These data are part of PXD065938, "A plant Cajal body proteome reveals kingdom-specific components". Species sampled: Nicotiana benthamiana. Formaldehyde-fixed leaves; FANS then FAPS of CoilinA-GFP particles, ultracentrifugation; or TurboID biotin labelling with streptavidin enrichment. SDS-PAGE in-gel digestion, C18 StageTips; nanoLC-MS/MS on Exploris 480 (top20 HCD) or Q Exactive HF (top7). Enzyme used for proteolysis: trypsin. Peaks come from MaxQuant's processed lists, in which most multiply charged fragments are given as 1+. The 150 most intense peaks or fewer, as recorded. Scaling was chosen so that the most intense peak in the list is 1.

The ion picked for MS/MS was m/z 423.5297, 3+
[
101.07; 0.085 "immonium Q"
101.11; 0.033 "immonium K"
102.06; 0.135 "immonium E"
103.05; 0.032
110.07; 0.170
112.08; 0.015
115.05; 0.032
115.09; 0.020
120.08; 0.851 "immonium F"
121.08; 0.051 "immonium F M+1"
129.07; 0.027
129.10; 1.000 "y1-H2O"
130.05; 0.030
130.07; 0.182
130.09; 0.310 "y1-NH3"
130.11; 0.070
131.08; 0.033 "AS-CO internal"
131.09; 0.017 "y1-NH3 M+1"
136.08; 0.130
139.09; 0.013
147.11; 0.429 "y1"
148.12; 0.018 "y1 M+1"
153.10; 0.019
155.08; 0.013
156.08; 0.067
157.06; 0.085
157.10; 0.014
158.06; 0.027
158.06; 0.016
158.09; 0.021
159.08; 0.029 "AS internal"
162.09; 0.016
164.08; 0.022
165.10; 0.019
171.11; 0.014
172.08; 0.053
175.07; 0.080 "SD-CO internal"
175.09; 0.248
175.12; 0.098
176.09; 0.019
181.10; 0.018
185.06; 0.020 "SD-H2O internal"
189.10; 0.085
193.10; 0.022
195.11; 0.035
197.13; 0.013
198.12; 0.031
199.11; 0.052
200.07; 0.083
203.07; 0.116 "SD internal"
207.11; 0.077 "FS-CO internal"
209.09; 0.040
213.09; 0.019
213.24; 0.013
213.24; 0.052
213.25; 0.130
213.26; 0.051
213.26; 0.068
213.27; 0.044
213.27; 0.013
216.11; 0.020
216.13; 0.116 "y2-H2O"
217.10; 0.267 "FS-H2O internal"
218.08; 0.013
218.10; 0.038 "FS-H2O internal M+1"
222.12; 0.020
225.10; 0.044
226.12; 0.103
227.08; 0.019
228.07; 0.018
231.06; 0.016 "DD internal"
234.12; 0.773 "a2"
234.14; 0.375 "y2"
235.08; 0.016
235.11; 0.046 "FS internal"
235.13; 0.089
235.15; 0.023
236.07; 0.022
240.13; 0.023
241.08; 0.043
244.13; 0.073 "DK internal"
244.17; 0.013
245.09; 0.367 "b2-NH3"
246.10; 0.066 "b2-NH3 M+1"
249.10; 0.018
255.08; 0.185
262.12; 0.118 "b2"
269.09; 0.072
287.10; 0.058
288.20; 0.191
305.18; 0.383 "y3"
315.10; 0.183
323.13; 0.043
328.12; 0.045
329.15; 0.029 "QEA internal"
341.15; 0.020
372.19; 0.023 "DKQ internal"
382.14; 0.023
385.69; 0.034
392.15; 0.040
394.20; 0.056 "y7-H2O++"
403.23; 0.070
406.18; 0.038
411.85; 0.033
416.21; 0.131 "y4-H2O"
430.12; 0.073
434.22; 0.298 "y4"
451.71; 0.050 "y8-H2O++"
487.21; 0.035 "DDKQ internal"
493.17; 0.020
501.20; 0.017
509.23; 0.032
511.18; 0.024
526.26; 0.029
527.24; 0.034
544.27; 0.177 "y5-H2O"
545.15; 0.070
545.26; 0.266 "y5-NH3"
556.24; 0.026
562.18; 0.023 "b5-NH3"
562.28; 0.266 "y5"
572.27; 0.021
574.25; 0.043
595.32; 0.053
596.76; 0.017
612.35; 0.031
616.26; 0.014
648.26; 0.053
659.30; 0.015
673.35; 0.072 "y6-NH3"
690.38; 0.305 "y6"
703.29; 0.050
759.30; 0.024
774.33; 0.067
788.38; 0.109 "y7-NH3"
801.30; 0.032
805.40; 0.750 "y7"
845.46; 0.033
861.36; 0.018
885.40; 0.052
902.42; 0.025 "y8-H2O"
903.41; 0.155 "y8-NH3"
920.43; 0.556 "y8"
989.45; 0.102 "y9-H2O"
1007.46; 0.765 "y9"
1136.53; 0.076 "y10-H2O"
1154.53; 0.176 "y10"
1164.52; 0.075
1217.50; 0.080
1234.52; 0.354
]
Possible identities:
1. NFSDDKQEASK | 99%
Molecular formula: C52H81N15O22
Monoisotopic mass: 1267.5681 Da
Mass error: -0.6 ppm
Explained intensity: 67%
Bond coverage: 10 of 10
Observed mass: 1267.567 Da